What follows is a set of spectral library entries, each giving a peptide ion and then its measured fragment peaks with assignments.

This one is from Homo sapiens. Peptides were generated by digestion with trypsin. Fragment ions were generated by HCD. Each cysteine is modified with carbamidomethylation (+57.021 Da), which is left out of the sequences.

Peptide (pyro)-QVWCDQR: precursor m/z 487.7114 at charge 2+
<pre>
764.313:15 <y5>
760.443:10
647.359:5
578.235:54 <y4>
563.090:5
561.209:7 <y4-NH3>
534.266:5
470.238:8
418.207:16 <y3>
374.149:11 <y5-NH3²⁺>
303.177:68 <y2>
286.152:15 <y2-NH3>
283.178:5
277.937:4
216.099:10
210.125:6
187.146:5
187.087:19
183.112:30 <a2>
183.094:8
182.129:12
175.119:27 <y1>
170.060:17
159.092:100 <immonium W>
157.133:5
136.076:11
133.043:13 <immonium C(cam)>
132.081:11
130.065:10
129.104:6
120.081:17
110.071:7
</pre>
Assignment confidence: 99%